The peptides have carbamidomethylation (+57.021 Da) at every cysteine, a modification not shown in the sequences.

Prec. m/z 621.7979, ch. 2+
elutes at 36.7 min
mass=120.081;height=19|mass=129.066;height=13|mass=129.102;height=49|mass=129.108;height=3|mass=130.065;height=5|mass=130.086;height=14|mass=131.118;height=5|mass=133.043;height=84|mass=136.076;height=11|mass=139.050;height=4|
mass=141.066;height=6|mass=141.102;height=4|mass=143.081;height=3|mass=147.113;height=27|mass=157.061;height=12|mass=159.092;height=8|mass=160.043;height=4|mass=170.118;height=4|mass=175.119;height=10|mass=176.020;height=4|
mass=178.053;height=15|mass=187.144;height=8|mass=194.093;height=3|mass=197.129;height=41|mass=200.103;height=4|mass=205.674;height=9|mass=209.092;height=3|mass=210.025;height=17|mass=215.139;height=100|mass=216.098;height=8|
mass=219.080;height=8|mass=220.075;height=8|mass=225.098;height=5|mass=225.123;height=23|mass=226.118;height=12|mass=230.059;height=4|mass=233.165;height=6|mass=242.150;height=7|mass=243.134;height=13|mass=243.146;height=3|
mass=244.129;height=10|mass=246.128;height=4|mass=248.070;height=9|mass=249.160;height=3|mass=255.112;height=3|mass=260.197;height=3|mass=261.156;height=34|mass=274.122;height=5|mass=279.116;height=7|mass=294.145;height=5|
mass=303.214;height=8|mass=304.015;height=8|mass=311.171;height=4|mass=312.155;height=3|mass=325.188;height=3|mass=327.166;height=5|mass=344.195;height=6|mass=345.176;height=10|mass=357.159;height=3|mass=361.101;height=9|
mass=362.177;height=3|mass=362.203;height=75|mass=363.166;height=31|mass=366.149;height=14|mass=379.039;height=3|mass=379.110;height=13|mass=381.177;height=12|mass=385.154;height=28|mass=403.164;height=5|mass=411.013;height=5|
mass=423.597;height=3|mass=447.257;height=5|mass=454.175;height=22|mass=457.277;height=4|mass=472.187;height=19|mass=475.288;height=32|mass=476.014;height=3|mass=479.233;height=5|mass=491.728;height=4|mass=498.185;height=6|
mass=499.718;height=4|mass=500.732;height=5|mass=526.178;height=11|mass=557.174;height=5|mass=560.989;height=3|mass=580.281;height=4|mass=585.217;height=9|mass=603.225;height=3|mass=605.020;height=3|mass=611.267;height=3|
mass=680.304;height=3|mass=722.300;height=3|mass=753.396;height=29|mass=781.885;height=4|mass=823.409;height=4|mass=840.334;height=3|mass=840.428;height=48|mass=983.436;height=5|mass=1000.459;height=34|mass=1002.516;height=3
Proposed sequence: ELCSMFITNK 0.99
Mods: only the fixed ones
Calculated mass: 1241.5784 Da
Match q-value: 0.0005
Protein: NACHT, LRR and PYD domains-containing protein 9 (NLRP9, Q7RTR0)
Neutral mass: 1241.581 Da
Order not fixed by the main ion series: E1-L2, M5-F6
Peak assignments:
Imm-F	120.08
y1-H2O	129.10
y1-NH3	130.09
Imm-C(cam)	133.04
y1	147.11
a2	215.14
int TN	216.10
int SM	219.08
int CS-CO	220.08
b2-H2O	225.12
int CS-H2O	230.06
b2	243.13
y2-H2O	243.15
y2-NH3	244.13
int LC-CO	246.13
int CS	248.07
y2	261.16
int LC	274.12
int MF	279.12
y3-H2O	344.20
y3-NH3	345.18
int CSM-H2O	361.10
y3	362.20
int SMF	366.15
int CSM	379.11
b3-H2O	385.15
b3	403.16
y4-H2O	457.28
b4-H2O	472.19
y4	475.29
int SMFI	479.23
y8-H2O++	491.73
y8++	500.73
int CSMF	526.18
b5-H2O	603.23
y6	753.40
y7-NH3	823.41
y7	840.43
y8-NH3	983.44
y8	1000.46

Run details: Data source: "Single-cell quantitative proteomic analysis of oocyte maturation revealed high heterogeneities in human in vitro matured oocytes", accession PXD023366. The sample originates from Homo sapiens. Conditions of this sample: material: oocyte (single cell); time: metaphase II; treatment: in vitro maturation. Proteins were subjected to digestion with trypsin. These are HCD spectra acquired on Q Exactive HF.